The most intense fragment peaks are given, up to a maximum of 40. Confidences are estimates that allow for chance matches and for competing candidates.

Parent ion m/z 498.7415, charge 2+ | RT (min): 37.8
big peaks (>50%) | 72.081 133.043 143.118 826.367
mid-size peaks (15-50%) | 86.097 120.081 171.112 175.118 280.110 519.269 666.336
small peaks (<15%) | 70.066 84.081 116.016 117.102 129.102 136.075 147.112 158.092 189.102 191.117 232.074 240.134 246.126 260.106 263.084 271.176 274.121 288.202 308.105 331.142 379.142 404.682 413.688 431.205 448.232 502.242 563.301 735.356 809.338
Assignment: AVC(+57.02)FAC(+57.02)LR
Confidence in the match: 0.99
PTMs: carbamidomethylation on C3 and carbamidomethylation on C6
Theoretical neutral mass: 995.4681 Da
Matched intensity: 90%
Bond coverage: 6 of 7
Source protein: Clathrin heavy chain (CHC, B7G4Y3)
Position in protein: 1266-1273
Taxon: Phaeodactylum tricornutum
Order taken from the database: A1-V2
Fragment ions: 143.118 (a2+), 133.043 (Imm-C(cam)), 72.081 (Imm-V), 826.367 (y6+), 519.269 (y4+), 666.336 (y5+), 280.110 (int C(+57.02)F-CO), 171.112 (b2+), 86.097 (Imm-L/I), 175.118 (y1+), 120.081 (Imm-F), 448.232 (y3+), 379.142 (int C(+57.02)FA), 308.105 (int C(+57.02)F), 288.202 (y2+), 331.142 (b3+), 431.205 (y3-NH3+), 271.176 (y2-NH3+), 246.126 (int C(+57.02)L-CO), 232.074 (int AC(+57.02)), 413.688 (y6++), 809.338 (y6-NH3+), 158.092 (y1-NH3+), 502.242 (y4-NH3+), 260.106 (int VC(+57.02)), 274.121 (int C(+57.02)L)

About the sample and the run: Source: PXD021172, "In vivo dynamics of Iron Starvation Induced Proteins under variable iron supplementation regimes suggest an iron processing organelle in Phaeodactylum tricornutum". This one is from Phaeodactylum tricornutum. Sample details: material: cells. The digest was prepared with trypsin. Instrument = Q Exactive Plus.